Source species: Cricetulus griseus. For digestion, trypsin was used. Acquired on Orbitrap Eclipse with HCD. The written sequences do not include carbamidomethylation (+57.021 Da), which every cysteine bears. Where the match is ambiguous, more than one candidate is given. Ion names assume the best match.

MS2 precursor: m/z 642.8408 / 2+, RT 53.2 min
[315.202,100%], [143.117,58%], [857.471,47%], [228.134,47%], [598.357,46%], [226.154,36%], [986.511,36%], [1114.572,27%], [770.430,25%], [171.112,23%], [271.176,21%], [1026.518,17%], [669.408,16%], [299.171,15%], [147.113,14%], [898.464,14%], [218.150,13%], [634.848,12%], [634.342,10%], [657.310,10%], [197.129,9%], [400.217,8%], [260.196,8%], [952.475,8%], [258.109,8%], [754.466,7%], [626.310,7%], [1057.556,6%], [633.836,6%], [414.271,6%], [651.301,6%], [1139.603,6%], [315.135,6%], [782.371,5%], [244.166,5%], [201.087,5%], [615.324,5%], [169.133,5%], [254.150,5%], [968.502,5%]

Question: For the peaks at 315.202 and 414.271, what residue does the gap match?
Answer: The gap equals 99.069 and corresponds to valine (V), which has a residue mass of 99.068.

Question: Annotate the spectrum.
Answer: 218.150 y2 +KA; 315.202 y3 +P; 414.271 y4 +V; 598.357 y6 +PS; 857.471 y9 +STA; 986.511 y10 +E; 1057.556 y11 +A; 1114.572 y12 +G; 171.112 b2 +GL; 228.134 b3 +G; 299.171 b4 +A; 968.502 y10-H2O; 952.475 b11-H2O; 143.117 a2; 271.176 a4; 633.836 precursor-H2O(2+); 169.133 int VP-CO; 197.129 int VP; 201.087 int AE; 226.154 int PK; 258.109 int GAE

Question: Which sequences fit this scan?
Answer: GLGAESTAPSVPKA (99%)

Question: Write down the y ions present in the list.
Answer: y2, y3, y4, y6, y9, y10, y11 and y12.

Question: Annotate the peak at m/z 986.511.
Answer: It is y10 at m/z 986.511: the last 10 residues (ESTAPSVPKA), charge 1+.

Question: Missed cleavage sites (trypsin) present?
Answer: The number of missed sites is 1: after K13.

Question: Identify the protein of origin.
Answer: Nucleolar protein 1 (Nop2, G3GUM9), residues 638 to 651.